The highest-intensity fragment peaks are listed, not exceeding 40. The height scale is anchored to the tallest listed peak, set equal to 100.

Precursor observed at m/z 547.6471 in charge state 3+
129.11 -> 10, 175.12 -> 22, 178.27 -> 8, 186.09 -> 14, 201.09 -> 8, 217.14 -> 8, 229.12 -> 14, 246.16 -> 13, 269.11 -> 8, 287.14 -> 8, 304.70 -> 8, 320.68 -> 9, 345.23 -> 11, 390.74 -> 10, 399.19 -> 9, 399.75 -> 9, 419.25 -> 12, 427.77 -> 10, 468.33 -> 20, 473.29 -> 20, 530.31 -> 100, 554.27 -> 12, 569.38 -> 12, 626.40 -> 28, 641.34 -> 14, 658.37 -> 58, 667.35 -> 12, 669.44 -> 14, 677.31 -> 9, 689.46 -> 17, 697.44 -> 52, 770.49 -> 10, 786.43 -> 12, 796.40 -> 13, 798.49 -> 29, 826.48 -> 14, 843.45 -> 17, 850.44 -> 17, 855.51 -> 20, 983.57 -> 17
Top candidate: RVLVTGATGQQGGAVAR
Match confidence: very high, 99%
Mass error: +4.7 ppm | Matched intensity: 75% | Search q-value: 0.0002 | Neutral mass: 1639.919 Da | Order not shown by the fragments: R1-V4, G13-A14
Assigned peaks: 175.12 = y1 +R, 246.16 = y2 +A, 345.23 = y3 +V, 473.29 = y5 +GA, 530.31 = y6 +G, 658.37 = y7 +Q, 786.43 = y8 +Q, 843.45 = y9 +G, 468.33 = b4, 569.38 = b5 +T, 626.40 = b6 +G, 697.44 = b7 +A, 798.49 = b8 +T, 399.75 = b8(2+), 855.51 = b9 +G, 983.57 = b10 +Q, 641.34 = y7-NH3, 304.70 = b6-H2O(2+), 390.74 = b8-H2O(2+), 419.25 = b9-H2O(2+), 669.44 = a7, 770.49 = a8, 186.09 = int GQ, 287.14 = int TGQ

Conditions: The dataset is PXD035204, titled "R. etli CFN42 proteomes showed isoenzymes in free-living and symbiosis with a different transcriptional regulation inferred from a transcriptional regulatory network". Material from Rhizobium etli CFN 42 was analysed. Sample conditions: strain: CFN42; material: bacteroids from root nodules; setting: symbiosis with Phaseolus vulgaris; time: 18 days post-inoculation. Digestion of the proteins employed trypsin. Run on LTQ, fragmented with HCD.